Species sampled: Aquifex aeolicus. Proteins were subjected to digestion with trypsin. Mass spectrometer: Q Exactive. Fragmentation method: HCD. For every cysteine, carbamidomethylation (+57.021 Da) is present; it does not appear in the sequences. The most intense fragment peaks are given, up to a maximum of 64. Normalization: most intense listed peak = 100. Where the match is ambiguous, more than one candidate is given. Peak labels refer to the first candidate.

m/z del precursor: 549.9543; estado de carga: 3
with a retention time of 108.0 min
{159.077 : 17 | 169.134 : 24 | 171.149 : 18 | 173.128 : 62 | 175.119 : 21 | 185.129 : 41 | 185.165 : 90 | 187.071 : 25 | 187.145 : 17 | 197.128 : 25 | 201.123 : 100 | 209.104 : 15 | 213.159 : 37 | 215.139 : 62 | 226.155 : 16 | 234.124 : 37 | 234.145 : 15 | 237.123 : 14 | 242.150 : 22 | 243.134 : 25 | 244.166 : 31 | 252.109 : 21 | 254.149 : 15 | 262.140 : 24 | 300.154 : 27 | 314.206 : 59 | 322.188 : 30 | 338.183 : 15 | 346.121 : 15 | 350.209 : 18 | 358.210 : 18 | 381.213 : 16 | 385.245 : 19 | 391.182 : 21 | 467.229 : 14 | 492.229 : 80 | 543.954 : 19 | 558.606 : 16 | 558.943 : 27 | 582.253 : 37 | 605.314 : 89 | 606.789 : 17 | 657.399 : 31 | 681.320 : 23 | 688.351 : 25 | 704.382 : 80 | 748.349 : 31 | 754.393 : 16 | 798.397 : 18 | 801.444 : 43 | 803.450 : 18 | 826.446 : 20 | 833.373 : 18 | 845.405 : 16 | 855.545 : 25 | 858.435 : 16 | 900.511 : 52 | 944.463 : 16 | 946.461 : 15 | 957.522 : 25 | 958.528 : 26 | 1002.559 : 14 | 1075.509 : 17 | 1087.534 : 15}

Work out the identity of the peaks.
{"y2": 262.140, "y3": 391.182, "y4": 492.229, "y5": 605.314, "y6": 704.382, "y7": 803.450, "y8": 900.511, "y9": 957.522, "b2": 213.159, "b7": 748.349, "b8": 845.405, "b9": 944.463, "b4-18": 381.213, "a2": 185.165, "precursor-18^3+": 543.954, "int GPV": 254.149, "int LAD": 300.154, "int VIT": 314.206, "y9 isotope": 958.528}

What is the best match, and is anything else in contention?
VLADYEGPVVITEDK [near certain, 99%]

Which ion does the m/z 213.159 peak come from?
Assignment for m/z 213.159: b2, i.e. the first 2 residues (VL), charge 1+.